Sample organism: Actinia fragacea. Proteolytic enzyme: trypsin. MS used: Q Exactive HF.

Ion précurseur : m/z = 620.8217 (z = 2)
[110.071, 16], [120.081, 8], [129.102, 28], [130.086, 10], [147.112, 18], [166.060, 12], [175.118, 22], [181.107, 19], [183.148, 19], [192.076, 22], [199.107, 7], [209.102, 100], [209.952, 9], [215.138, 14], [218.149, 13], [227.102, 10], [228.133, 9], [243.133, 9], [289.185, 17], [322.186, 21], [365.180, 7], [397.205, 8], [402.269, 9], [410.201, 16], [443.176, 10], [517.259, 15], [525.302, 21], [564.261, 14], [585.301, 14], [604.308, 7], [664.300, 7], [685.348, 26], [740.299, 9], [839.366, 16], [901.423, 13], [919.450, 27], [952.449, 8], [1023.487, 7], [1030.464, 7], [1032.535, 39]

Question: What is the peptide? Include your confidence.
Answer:
- AHIEEC[+57.0215]VIAAK, confident

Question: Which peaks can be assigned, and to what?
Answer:
110.071	imm H
129.102	y1-H2O
130.086	y1-NH3
147.112	y1
181.107	a2
209.102	b2
215.138	internal IE-CO
218.149	y2
243.133	internal IE
289.185	y3
322.186	b3
402.269	y4
585.301	y10²⁺
740.299	b6
839.366	b7
919.450	y8
952.449	b8
1023.487	b9
1032.535	y9

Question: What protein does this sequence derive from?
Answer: Pyruvate dehydrogenase E1 component subunit alpha (LOC116294308, A0A6P8HRK4, Actinia tenebrosa), residues 347 to 357.

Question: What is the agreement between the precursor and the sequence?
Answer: Error in ppm: +0.6 (calculated m/z 620.8214).

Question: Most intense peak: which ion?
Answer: The ion at m/z 209.102 is b2, corresponding to the first 2 residues (AH), charge 1+.

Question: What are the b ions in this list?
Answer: b2, b3, b6, b7, b8 and b9.